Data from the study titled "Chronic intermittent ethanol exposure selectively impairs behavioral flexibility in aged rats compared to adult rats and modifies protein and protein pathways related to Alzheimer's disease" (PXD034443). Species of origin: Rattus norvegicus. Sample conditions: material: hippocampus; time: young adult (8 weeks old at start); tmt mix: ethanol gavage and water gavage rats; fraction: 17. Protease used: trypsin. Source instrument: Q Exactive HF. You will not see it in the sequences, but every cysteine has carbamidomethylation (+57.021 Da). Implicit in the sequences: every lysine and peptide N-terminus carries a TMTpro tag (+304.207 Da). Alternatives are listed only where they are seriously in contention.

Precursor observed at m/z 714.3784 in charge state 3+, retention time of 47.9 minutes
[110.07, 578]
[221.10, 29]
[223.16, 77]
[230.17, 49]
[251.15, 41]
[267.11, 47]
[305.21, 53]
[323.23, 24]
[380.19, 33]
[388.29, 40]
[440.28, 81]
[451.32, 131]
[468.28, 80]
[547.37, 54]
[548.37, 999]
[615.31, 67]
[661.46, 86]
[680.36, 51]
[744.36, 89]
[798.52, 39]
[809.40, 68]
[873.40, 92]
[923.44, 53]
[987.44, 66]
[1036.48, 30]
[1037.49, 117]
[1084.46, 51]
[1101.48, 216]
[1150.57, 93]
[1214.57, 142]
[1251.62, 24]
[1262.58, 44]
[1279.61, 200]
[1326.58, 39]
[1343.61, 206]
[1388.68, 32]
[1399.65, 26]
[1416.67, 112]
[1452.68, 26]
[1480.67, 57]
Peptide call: YM(+15.99)EENNLEHIPK (very strong, 99%)
PTMs: oxidation on M2
Elemental formula: C82[13C]14H151N19[15N]4O29S
Calculated monoisotopic mass: 2140.1120 Da
Precursor mass error: +0.6 ppm
Protein: Oxysterol-binding protein (Osbpl6, A6HMH4)
Residues: 885-896
Order not fixed by the main ion series: none
Assignments:
  548.37 y2
  110.07 imm. H
  1101.48 b6
  1343.61 b8
  1279.61 b8-CH4SO
  1214.57 b7
  451.32 y1
  1037.49 b6-CH4SO
  1416.67 b9-CH4SO
  1150.57 b7-CH4SO
  873.40 b4
  744.36 b3
  661.46 y3
  440.28 a1
  468.28 b1
  223.16 HI-CO internal
  809.40 b4-CH4SO
  615.31 b2
  987.44 b5
  1480.67 b9
  923.44 b5-CH4SO
  305.21 tag ion
  1084.46 b6-NH3
  680.36 b3-CH4SO
  267.11 EH internal
  251.15 HI internal
  1326.58 b8-NH3
  798.52 y4
  380.19 LEH internal
  1452.68 a9